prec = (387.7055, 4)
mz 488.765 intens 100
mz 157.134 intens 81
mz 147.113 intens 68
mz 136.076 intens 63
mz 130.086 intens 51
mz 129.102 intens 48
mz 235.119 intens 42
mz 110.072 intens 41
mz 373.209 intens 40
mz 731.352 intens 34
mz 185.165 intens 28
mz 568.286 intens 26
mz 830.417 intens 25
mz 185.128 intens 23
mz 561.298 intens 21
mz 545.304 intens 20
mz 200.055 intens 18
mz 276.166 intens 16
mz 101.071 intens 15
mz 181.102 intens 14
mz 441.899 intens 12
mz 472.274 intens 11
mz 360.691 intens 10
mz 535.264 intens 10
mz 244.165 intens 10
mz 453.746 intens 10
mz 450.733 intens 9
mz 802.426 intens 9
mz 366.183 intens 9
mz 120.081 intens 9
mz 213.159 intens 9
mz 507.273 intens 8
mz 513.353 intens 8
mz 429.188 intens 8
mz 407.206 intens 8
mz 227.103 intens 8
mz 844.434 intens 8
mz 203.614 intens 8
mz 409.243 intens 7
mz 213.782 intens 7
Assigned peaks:
- 147.113: y1
- 373.209: y3
- 472.274: y4
- 450.733: y7 2+
- 507.273: y8 2+
- 235.119: b2
- 407.206: b4
- 535.264: b5
- 129.102: y1-H2O
- 130.086: y1-NH3
- 360.691: y6-NH3 2+
- 429.188: internal YQH
- 101.071: immonium Q
- 110.072: immonium H
- 136.076: immonium Y
Assignment: PHATQLYQHVPEK [firm]
Mods: none
Elemental formula: C70H106N20O20
Calculated mass: 1546.7892 Da
Cleavages seen: 7 of 12
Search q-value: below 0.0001
Protein: Histone deacetylase 11 (Hdac11, Q91WA3)
Protein positions: 2-14
Organism: Mus musculus
Stretches of unproven order: P1-H2, A3-T4, Y7-H9, P11-E12

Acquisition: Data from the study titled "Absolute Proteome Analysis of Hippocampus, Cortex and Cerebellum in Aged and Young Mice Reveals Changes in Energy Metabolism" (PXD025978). The origin of the sample is Mus musculus. The sample: strain: C57BL/10J; extract: SDS lysate, MED FASP LysC and trypsin digest. Digest: trypsin. These are HCD spectra acquired on Q Exactive HF.